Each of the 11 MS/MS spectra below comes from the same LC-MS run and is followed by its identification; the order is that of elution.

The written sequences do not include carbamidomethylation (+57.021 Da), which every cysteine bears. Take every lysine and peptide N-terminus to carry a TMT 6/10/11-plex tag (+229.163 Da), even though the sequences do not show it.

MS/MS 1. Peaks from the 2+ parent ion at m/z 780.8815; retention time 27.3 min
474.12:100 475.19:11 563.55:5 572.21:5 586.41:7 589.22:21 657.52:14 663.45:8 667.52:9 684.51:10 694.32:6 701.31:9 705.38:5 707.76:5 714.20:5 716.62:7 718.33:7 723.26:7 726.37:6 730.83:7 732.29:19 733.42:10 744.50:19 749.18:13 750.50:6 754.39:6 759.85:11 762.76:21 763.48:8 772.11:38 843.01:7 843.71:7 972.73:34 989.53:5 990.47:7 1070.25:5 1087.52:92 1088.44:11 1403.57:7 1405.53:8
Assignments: y5+ = 474.12; y5+ M+1 = 475.19; y6-NH3+ = 572.21; b4+ = 586.41; y6+ = 589.22; b5+ = 657.52; y7-NH3+ = 701.31; a6+ = 716.62; y7+ = 718.33; b6-H2O+ = 726.37; b6+ = 744.50; p-H2O++ = 772.11; b7+ = 843.71; b8+ = 972.73; b9+ = 1087.52; b9+ M+1 = 1088.44
Proposed sequence: GGNQASVEN(deam)GNAGR (highly likely, 90%)
Theoretical neutral mass: 1559.7491 Da
Precursor mass error: -0.4 ppm
Protein: Extracellular superoxide dismutase [Cu-Zn] (SOD3, P08294)

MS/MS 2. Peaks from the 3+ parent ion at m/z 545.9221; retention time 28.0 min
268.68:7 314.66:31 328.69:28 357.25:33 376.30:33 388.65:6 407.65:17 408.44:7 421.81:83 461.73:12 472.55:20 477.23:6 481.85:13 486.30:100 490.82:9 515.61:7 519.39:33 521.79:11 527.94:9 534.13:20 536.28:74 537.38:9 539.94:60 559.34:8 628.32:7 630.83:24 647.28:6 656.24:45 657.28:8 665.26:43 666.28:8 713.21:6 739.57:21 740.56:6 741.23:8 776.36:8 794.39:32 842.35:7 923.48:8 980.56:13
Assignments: y2++ = 268.68; b3++ = 328.69; b4++ = 357.25; y1+ = 376.30; y4-H2O++ = 388.65; b5++ = 421.81; b6-H2O++ = 477.23; y6-H2O++ = 481.85; b6++ = 486.30; y6++ = 490.82; b2+ = 519.39; y2+ = 536.28; y2+ M+1 = 537.38; p-H2O+++ = 539.94; y7++ = 559.34; a3+ = 628.32; b8++ = 630.83; y3-H2O+ = 647.28; b3+ = 656.24; b3+ M+1 = 657.28; y3+ = 665.26; y3+ M+1 = 666.28; b4+ = 713.21; y4-H2O+ = 776.36; y4+ = 794.39; b5+ = 842.35; y5+ = 923.48; y6+ = 980.56
Proposed sequence: CQ(deam)HGEEECK (almost certain, 99%)
Theoretical neutral mass: 1634.7434 Da
Precursor mass error: +0.6 ppm
Protein: Gamma-interferon-inducible lysosomal thiol reductase (IFI30, P13284)

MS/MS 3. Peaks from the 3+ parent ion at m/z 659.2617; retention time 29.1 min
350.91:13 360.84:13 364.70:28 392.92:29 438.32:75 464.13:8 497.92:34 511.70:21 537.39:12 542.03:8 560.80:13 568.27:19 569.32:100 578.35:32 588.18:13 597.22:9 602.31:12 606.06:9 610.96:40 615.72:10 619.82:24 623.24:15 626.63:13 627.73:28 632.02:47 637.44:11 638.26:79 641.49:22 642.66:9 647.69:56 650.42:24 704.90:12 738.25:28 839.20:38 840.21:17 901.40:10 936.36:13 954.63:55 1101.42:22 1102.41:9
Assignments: b4++ = 364.70; b5++ = 438.32; y3+ = 464.13; b6++ = 511.70; b3+ = 568.27; b7++ = 569.32; y4+ = 578.35; b8-H2O++ = 610.96; b8++ = 619.82; y10++ = 704.90; y5+ = 738.25; y6+ = 839.20; y6+ M+1 = 840.21; b12++ = 901.40; y8+ = 1101.42; y8+ M+1 = 1102.41
Proposed sequence: HSNCM(ox)FDTCNCER (almost certain, 99%)
Theoretical neutral mass: 1974.7644 Da
Precursor mass error: -0.6 ppm
Protein: Mucin-5B (MUC5B, Q9HC84)
Cleavage: one end was not made by the enzyme

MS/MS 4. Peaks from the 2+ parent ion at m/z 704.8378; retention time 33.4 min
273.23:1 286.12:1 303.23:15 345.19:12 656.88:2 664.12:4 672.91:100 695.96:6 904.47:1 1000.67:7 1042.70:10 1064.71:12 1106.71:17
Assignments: y2-NH3+ = 286.12; y2+ = 303.23; b1+ = 345.19; p-H2O++ = 695.96; b7+ = 904.47; y10+ = 1064.71; b9+ = 1106.71
Proposed sequence: N(deam)GNM(ox)AGISDQR (highly likely, 85%); or something else (less likely, 15%)
Theoretical neutral mass: 1407.6615 Da
Precursor mass error: -0.3 ppm
Protein: Heparin cofactor 2 (SERPIND1, P05546)

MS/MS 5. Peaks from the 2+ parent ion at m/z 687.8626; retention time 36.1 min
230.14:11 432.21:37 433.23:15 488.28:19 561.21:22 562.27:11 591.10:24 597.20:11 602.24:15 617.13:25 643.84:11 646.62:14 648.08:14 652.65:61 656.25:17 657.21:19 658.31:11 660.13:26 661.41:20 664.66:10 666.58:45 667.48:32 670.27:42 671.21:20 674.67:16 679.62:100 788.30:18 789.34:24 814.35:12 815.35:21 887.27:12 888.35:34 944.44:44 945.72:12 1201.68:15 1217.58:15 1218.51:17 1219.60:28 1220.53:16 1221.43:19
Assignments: b2+ = 432.21; b2+ M+1 = 433.23; y4+ = 488.28; b3+ = 561.21; b3+ M+1 = 562.27; p-NH3++ = 679.62; b5+ = 788.30; y7+ = 814.35; b7+ = 944.44
Proposed sequence: SDEVQVGQQR (almost certain, 99%)
Theoretical neutral mass: 1373.7102 Da
Precursor mass error: +0.3 ppm
Protein: Complement C3 (C3, P01024)
Cleavage: one end was not made by the enzyme

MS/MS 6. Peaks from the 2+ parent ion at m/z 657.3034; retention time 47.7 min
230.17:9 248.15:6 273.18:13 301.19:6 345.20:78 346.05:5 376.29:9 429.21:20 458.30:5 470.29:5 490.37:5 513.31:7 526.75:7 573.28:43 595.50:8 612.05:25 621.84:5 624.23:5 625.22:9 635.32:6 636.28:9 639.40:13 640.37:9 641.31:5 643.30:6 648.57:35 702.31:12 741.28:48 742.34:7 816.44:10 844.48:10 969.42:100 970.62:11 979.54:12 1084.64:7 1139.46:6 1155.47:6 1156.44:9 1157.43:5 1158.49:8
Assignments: b1+ = 345.20; b2+ = 458.30; b3+ = 573.28; y4+ = 612.05; p-H2O++ = 648.57; b4+ = 702.31; y5+ = 741.28; y5+ M+1 = 742.34; b5+ = 816.44; y7+ = 969.42; b6+ = 979.54; b7+ = 1139.46
Proposed sequence: N(deam)LDENYCR (almost certain, 99%)
Theoretical neutral mass: 1312.5921 Da
Precursor mass error: +0.1 ppm
Protein: Plasminogen (PLG, P00747)

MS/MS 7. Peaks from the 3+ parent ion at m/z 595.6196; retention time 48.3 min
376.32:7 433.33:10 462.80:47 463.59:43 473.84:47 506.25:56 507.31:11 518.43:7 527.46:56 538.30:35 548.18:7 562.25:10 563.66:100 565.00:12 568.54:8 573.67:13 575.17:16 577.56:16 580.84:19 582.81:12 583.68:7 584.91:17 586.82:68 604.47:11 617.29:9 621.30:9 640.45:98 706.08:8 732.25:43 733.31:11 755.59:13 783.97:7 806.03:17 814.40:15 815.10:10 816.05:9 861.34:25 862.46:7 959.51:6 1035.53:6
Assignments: y10+++ = 433.33; y7++ = 462.80; y4+ = 506.25; y4+ M+1 = 507.31; y8-H2O++ = 518.43; y8++ = 527.46; b8++ = 582.81; y9++ = 584.91; b4+ = 617.29; y5+ = 621.30; b9++ = 640.45; b10++ = 706.08; b5+ = 732.25; b5+ M+1 = 733.31; b11++ = 755.59; b12++ = 806.03; b6+ = 861.34; b6+ M+1 = 862.46; y8-H2O+ = 1035.53
Proposed sequence: SGNEDEFRN(deam)MVTR (almost certain, 99%)
Theoretical neutral mass: 1783.8362 Da
Precursor mass error: +0.4 ppm

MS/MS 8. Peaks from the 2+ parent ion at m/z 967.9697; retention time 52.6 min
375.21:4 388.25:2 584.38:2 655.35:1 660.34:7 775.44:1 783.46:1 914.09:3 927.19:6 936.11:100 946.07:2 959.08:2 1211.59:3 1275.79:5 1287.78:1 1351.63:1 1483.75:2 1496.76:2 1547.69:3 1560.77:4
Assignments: y3+ = 375.21; b2+ = 388.25; b4+ = 584.38; b5+ = 655.35; y6+ = 660.34; y7+ = 775.44; b6+ = 783.46; p-H2O++ = 959.08; b10+ = 1275.79; y12+ = 1351.63; y14+ = 1547.69; b13+ = 1560.77
Proposed sequence: GTPVAQM(ox)TEDAVDAER (highly likely, 90%)
Theoretical neutral mass: 1933.9254 Da
Precursor mass error: -0.3 ppm
Protein: Complement C3 (C3, P01024)
Cleavage: one end was not made by the enzyme

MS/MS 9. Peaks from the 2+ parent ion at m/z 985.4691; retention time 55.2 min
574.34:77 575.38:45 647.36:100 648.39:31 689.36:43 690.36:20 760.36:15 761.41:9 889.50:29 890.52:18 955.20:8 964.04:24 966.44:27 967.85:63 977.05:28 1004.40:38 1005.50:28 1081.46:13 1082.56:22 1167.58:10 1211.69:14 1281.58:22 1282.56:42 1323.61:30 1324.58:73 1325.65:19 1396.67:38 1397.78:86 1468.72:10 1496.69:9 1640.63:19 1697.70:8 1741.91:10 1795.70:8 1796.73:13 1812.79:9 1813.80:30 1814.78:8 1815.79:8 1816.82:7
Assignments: y5+ = 574.34; b5+ = 647.36; b5+ M+1 = 648.39; y6+ = 689.36; y6+ M+1 = 690.36; b6+ = 760.36; b6+ M+1 = 761.41; b7+ = 889.50; b7+ M+1 = 890.52; y8+ = 966.44; b8+ = 1004.40; b8+ M+1 = 1005.50; y9+ = 1081.46; b9+ = 1167.58; b10+ = 1281.58; y11+ = 1323.61; b11+ = 1396.67; b15+ = 1795.70
Proposed sequence: TGSGDIEN(deam)YNDATQVR (highly likely, 95%)
Theoretical neutral mass: 1968.9228 Da
Precursor mass error: +0.4 ppm

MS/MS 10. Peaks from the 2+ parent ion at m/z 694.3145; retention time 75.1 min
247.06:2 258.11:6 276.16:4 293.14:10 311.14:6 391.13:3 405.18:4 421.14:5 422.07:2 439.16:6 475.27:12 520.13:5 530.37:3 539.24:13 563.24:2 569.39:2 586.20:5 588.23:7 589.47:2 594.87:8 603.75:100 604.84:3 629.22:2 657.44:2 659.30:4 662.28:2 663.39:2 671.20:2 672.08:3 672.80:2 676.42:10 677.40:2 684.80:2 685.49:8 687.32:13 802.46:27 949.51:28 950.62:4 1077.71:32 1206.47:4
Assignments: y2-H2O+ = 293.14; y2+ = 311.14; y3-H2O+ = 421.14; y3+ = 439.16; y4+ = 586.20; b3+ = 588.23; a4+ = 659.30; p-H2O++ = 685.49; b4+ = 687.32; b5+ = 802.46; b6+ = 949.51; b6+ M+1 = 950.62; b7+ = 1077.71; b8+ = 1206.47
Proposed sequence: DNEVDFQEY (almost certain, 99%)
Theoretical neutral mass: 1386.6142 Da
Precursor mass error: +0.2 ppm
Protein: Protein S100-A4 (S100A4, P26447)
Cleavage: one end was not made by the enzyme

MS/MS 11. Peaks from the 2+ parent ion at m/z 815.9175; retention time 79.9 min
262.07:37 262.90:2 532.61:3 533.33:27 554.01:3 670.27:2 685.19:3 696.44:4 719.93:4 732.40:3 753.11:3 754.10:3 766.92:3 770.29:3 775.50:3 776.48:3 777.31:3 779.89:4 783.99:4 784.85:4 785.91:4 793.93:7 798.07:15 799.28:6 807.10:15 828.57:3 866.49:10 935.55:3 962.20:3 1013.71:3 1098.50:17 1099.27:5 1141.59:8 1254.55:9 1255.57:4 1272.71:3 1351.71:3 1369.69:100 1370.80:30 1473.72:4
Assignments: y2+ = 262.07; b3+ = 533.33; b4+ = 696.44; p-H2O++ = 807.10; b6+ = 866.49; y8+ = 935.55; b7+ = 1013.71; y9+ = 1098.50; b8+ = 1141.59; b9+ = 1254.55; b9+ M+1 = 1255.57; b10-H2O+ = 1351.71; b10+ = 1369.69; b10+ M+1 = 1370.80
Proposed sequence: STDYGIFQIN(deam)SR (almost certain, 99%)
Theoretical neutral mass: 1629.8201 Da
Precursor mass error: +0.2 ppm
Protein: Lysozyme C (LYZ, P61626)

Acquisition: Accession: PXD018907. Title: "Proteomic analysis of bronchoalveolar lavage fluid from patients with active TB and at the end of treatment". The biological material was derived from Homo sapiens. BALF supernatant filtered, concentrated, albumin/IgG depleted, acetone precipitated, FASP trypsin digestion, TMT 10-plex labelling, pooled, C18 StageTip high-pH fractionation (10 fractions); nanoLC C18, Orbitrap Fusion Lumos, positive DDA SPS-MS3. Sample details: material: bronchoalveolar lavage fluid supernatant; mixed groups: active TB pretreatment and end of treatment in one TMT set; extract: albumin and IgG depleted, C18 StageTip fractionated peptides; fraction: fraction 1. Proteolysis: trypsin. Fragmentation was carried out by CID, with Orbitrap Fusion Lumos as the instrument. Fragment masses are of low resolution, good to about 0.5 m/z.